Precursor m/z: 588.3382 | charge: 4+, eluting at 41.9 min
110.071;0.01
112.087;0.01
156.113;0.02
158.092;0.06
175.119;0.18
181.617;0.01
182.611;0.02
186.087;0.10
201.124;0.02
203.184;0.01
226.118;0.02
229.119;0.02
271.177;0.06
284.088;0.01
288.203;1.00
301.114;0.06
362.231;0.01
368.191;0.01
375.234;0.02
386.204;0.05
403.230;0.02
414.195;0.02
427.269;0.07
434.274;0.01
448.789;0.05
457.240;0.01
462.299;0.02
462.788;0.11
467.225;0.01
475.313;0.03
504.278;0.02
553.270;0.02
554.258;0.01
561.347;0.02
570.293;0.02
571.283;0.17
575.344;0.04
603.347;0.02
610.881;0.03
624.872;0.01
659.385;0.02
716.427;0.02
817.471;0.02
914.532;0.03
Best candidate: YTRK(+304.21)APQVSTPTLVEISR - near certain
Modified residues: an iTRAQ 8-plex tag on K4 | Formula: C97[13C]7H176N29[15N]O31 | Calculated mass: 2349.3323 Da | Intensity explained: 26% | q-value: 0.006 | Order not fixed by the main ion series: Y1-K4, P6-Q7, S9-T10, I16-S17
Peak labels:
175.119,y(1)
462.788,b(5)++
427.269,b(4)++
158.092,y(1)-NH3
575.344,b(7)++
914.532,y(8)
603.347,y(5)
716.427,y(6)
504.278,y(4)
659.385,b(15)+++
817.471,y(7)
375.234,y(3)
112.087,imm. R-NH3
624.872,b(8)++

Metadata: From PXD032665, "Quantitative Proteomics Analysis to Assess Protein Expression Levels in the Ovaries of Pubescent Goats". The sample was prepared from Capra hircus. Sample details: strain: Anhui white goat; material: ovary; itraq mix: prepubertal and pubertal ovaries. For digestion, trypsin was used. Data acquired on Q Exactive HF.